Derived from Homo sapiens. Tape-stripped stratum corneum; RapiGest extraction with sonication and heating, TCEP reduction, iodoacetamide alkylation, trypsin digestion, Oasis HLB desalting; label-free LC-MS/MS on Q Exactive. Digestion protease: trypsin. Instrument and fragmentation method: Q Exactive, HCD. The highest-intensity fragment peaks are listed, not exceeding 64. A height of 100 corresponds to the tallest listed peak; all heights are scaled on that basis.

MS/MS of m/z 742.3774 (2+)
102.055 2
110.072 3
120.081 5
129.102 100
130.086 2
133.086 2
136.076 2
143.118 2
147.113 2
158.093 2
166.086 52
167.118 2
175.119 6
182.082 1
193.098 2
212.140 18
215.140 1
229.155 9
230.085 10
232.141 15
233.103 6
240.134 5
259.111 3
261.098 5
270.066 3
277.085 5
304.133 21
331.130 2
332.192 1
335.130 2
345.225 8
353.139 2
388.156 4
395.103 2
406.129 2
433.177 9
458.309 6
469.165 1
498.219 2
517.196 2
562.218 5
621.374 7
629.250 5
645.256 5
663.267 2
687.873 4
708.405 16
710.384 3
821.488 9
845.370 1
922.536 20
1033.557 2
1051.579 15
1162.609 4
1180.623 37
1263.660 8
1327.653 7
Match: (cam)-VM(ox)EETLSYLLGR [0.85]
PTMs: carbamidomethylation on the N-terminus and oxidation on M2
Calculated monoisotopic mass: 1482.7388 Da
Share of listed intensity explained: 67%
Protein match: Arginase-1 (ARG1, P05089)
Species: Homo sapiens
Neutral mass: 1482.740 Da
Order not shown by the fragments: none
Peaks accounted for: 175.119 y1, 232.141 y2, 345.225 y3, 458.309 y4, 621.374 y5, 708.405 y6, 821.488 y7, 922.536 y8, 1051.579 y9, 1180.623 y10, 1327.653 y11, 304.133 b2, 433.177 b3, 562.218 b4, 663.267 b5, 158.093 y1-NH3, 1162.609 y10-H2O, 1263.660 y11-CH4SO, 240.134 b2-CH4SO, 498.219 b4-CH4SO, 645.256 b5-H2O, 845.370 b7-H2O, 129.102 a1, 215.140 int TL, 277.085 int M(ox)E, 406.129 int M(ox)EE, 102.055 imm E, 136.076 imm Y